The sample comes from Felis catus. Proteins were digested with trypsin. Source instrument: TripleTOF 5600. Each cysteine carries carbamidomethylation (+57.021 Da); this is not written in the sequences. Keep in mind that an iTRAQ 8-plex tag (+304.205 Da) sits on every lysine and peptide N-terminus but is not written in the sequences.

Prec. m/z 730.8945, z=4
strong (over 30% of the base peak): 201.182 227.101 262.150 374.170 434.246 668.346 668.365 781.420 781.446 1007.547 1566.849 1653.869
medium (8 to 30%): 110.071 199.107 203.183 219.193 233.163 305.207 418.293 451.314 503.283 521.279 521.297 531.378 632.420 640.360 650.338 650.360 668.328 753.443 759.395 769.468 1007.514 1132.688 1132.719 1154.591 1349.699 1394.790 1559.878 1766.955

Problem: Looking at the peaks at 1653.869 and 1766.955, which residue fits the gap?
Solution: A residue mass of 113.084, that of leucine or isoleucine (L/I), matches the observed gap of 113.086.

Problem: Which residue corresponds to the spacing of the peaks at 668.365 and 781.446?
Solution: Observed 113.081, residue mass 113.084, matched to leucine or isoleucine (L/I).

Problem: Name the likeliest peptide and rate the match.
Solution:
1. ESFLPEFISGDFDSIRPEVK (0.99)

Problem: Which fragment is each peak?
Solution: 451.314 = y1 | 1132.688 = y7 | 1394.790 = y9 | 1566.849 = y11 | 1653.869 = y12 | 1766.955 = y13 | 521.279 = b2 | 668.365 = b3 | 781.446 = b4 | 1007.547 = b6 | 1154.591 = b7 | 503.283 = b2-H2O | 650.338 = b3-H2O | 640.360 = a3 | 753.443 = a4 | 199.107 = int. PE-CO | 227.101 = int. PE | 374.170 = int. PEF

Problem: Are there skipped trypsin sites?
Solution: Zero.

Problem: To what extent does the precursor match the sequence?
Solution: The expected m/z is 730.8943, making the error +0.3 ppm.